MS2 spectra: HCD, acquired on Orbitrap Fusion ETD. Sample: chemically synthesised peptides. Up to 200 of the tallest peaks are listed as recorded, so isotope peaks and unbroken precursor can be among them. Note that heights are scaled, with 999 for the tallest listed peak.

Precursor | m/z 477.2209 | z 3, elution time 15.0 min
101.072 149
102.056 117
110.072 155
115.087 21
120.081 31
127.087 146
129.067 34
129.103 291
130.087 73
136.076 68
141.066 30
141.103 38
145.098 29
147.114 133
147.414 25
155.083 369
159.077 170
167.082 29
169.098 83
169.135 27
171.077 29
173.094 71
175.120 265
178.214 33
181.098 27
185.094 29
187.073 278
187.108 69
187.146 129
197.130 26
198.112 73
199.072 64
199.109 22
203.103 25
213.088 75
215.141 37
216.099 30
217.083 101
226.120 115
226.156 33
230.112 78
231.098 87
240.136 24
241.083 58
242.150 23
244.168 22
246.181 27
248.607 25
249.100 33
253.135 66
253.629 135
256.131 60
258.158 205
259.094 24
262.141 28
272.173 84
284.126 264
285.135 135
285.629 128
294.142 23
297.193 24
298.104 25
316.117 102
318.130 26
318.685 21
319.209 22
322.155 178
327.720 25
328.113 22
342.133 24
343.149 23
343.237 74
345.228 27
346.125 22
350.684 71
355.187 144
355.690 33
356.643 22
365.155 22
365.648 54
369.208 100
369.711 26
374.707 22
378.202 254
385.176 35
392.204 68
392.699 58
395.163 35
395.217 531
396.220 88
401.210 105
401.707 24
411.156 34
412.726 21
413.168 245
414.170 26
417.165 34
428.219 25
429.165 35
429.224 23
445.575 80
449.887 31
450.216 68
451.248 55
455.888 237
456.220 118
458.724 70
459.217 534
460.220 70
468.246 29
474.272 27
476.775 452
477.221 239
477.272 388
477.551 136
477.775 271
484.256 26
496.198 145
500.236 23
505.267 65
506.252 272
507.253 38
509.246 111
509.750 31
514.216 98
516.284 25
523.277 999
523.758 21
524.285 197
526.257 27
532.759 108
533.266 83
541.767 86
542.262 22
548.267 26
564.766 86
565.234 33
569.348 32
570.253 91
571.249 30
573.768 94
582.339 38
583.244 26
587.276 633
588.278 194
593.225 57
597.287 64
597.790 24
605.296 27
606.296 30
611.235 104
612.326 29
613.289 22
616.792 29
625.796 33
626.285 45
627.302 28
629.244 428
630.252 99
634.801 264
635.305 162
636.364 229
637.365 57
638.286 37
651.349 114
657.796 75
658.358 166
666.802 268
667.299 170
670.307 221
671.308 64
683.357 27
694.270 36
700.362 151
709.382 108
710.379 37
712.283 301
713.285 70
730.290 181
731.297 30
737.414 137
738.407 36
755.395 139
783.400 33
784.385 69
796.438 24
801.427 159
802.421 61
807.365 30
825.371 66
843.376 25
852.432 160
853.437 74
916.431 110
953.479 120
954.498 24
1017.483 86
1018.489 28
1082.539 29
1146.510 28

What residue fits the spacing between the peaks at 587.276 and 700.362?
Observed difference: 113.086. Matching residue: leucine or isoleucine (L/I). Residue mass: 113.084.

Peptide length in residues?
12 residues long.

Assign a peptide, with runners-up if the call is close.
PGEETDTIQHM[Oxidation]R
Confidence: 0.99

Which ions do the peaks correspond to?
101.072: Q immonium | 102.056: E immonium | 110.072: H immonium | 127.087: a2 | 155.083: b2 | 159.077: int. GE-28 | 175.120: y1 | 187.073: int. GE | 187.146: int. TI-28 | 197.130: int. TI-18 | 198.112: y3-64(2+) | 199.072: int. TD-18 | 203.103: int. ET-28 | 213.088: int. ET-18 | 215.141: int. TI | 217.083: int. TD | 230.112: y3(2+) | 231.098: int. ET | 241.083: int. EE-18 | 242.150: int. IQ | 256.131: a3 | 258.158: y2-64 | 259.094: int. EE | 262.141: y4-64(2+) | 284.126: b3 | 285.629: y4-17(2+) | 294.142: y4(2+) | 298.104: int. GEE-18 | 316.117: int. GEE | 318.130: int. TDT | 318.685: y5-64(2+) | 322.155: y2 | 328.113: int. ETD-18 | 346.125: int. ETD | 350.684: y5(2+) | 369.208: y6-64(2+) | 369.711: y6-64(2+) 13C | 385.176: a4 | 392.204: y6-18(2+) | 392.699: y6-17(2+) | 395.163: b4-18 | 395.217: y3-64 | 396.220: y3-64 13C | 401.210: y6(2+) | 401.707: y6(2+) 13C | 413.168: b4 | 414.170: b4 13C | 417.165: int. GEET | 450.216: y7-17(2+) | 455.888: precursor-64(3+) | 456.220: precursor-64(3+) 13C | 458.724: y7(2+) | 459.217: y3 | 460.220: y3 13C | 477.221: precursor(3+) | 477.551: precursor(3+) 13C | 500.236: y8-18(2+) | 509.246: y8(2+) | 509.750: y8(2+) 13C | 514.216: b5 | 523.277: y4-64 | 524.285: y4-64 13C | 541.767: y9-64(2+) | 542.262: y9-64(2+) 13C | 564.766: y9-18(2+) | 570.253: y4-17 | 571.249: y4-17 13C | 573.768: y9(2+) | 587.276: y4 | 588.278: y4 13C | 606.296: y10-64(2+) | 611.235: b6-18 | 629.244: b6 | 630.252: b6 13C | 634.801: y11-64(2+) | 635.305: y11-64(2+) 13C | 636.364: y5-64 | 637.365: y5-64 13C | 638.286: y10(2+) | 657.796: y11-18(2+) | 666.802: y11(2+) | 667.299: y11(2+) 13C | 700.362: y5 | 712.283: b7-18 | 713.285: b7-18 13C | 730.290: b7 | 731.297: b7 13C | 737.414: y6-64 | 738.407: y6-64 13C | 783.400: y6-18 | 784.385: y6-17 | 825.371: b8-18 | 843.376: b8 | 852.432: y7-64 | 853.437: y7-64 13C | 916.431: y7 | 953.479: y8-64 | 954.498: y8-64 13C | 1017.483: y8 | 1018.489: y8 13C | 1082.539: y9-64